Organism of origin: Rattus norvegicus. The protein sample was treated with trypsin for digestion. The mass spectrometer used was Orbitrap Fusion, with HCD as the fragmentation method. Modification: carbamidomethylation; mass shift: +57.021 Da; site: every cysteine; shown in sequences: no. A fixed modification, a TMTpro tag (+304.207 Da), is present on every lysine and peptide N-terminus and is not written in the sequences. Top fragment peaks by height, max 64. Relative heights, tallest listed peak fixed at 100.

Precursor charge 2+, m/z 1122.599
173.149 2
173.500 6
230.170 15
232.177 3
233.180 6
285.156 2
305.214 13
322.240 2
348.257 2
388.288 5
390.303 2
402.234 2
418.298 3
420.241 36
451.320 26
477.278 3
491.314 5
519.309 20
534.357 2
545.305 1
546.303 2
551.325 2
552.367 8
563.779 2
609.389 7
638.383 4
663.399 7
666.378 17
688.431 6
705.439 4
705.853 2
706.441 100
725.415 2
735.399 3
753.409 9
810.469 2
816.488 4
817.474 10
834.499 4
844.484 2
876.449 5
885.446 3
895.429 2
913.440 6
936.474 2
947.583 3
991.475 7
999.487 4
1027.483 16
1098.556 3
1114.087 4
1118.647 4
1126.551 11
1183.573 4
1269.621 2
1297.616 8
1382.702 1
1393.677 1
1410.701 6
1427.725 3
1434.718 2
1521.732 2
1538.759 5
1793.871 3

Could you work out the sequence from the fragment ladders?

A neutral mass of 2243.183 Da follows from the precursor at m/z 1122.599 with charge 2+.

y ions, from the C-terminus, starting at water plus a proton (19.018):
y1 451.320: +432.302 = K(+304.21)
y2 552.367: +101.047 = T
y3 609.389: +57.022 = G
y4 706.441: +97.052 = P
y5 834.499: +128.058 = Q
y6 947.583: +113.084 = L/I
y8 1118.647: +171.064 = a gap consistent with G + N
Step from the last y ion to MH+: 1125.54 = residues left unassigned

Series: b; read from: N-terminus; start: a proton (1.007):
b1 420.241: +419.234 = D with the terminal +304.21
b2 519.309: +99.068 = V
b3 666.378: +147.069 = F
b4 753.409: +87.031 = S
b5 913.440: +160.031 = C(+57.02)
b6 1027.483: +114.043 = N
b7 1126.551: +99.068 = V
b8 1183.573: +57.022 = G
b9 1297.616: +114.043 = N
b10 1410.701: +113.085 = L/I
b11 1538.759: +128.058 = Q
b? 1793.871: +255.112 = residues left unassigned
How far from the last b ion to MH+ minus water? 432.31 = K(+304.21)

DVFSCNVGNLQPGTK matches; calculated mass 2243.187 Da. The ladders do not distinguish L from I.

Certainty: 0.99
Peak annotations: 451.320: y1+, 552.367: y2+, 609.389: y3+, 706.441: y4+, 834.499: y5+, 947.583: y6+, 1118.647: y8+, 420.241: b1+, 519.309: b2+, 666.378: b3+, 753.409: b4+, 913.440: b5+, 1027.483: b6+, 1126.551: b7+, 1183.573: b8+, 1297.616: b9+, 1410.701: b10+, 1538.759: b11+, 1793.871: b14+, 534.357: y2-H2O+, 688.431: y4-H2O+, 816.488: y5-H2O+, 817.474: y5-NH3+, 735.399: b4-H2O+, 895.429: b5-H2O+, 1393.677: b10-NH3+, 1521.732: b11-NH3+, 491.314: a2+, 638.383: a3+, 725.415: a4+, 885.446: a5+, 999.487: a6+, 1098.556: a7+, 1269.621: a9+, 1382.702: a10+, 1114.087: p-NH3++, 285.156: int(GNL), 305.214: whole tag